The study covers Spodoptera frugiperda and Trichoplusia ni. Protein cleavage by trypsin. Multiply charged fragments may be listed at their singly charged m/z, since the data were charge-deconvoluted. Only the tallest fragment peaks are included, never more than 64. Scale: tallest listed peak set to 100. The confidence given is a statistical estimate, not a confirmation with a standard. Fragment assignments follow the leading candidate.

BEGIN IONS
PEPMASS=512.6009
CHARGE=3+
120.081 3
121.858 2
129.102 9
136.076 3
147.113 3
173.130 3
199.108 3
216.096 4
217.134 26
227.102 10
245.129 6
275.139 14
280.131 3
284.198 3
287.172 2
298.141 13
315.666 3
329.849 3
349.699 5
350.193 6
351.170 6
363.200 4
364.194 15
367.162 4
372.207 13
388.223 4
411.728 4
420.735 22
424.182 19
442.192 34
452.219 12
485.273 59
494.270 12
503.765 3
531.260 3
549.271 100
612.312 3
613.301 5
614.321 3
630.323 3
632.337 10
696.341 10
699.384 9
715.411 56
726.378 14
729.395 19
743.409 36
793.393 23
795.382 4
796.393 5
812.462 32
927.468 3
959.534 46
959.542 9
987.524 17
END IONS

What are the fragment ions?
y1+ +K 147.113
y3+ +GM[Oxidation] 351.170
y4+ +T 452.219
y5+ +P 549.271
y5++ 275.139
y6+ +F 696.341
y7+ +P 793.393
b5+ 630.323
b5++ 315.666
b6+ +L 743.409
b6++ 372.207
b7++ +P 420.735
b8+ +F 987.524
b8++ 494.270
y1-H2O+ 129.102
y3-CH4SO+ 287.172
y4-CH4SO+ 388.223
y5-CH4SO+ 485.273
y5-H2O+ 531.260
y7-CH4SO+ 729.395
b2-NH3+ 227.102
b5-H2O+ 612.312
b5-NH3+ 613.301
b6-NH3+ 726.378
b6-H2O++ 363.200
b7-H2O++ 411.728
a6+ 715.411
a8+ 959.534
int PT 199.108
int PF-CO 217.134
int PF 245.129
imm F 120.081

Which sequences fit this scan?
KDRETLPFPTGM[Oxidation]K
Assignment confidence: 99%

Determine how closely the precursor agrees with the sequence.
The m/z should be 512.6011 in theory, so the error is -0.3 ppm.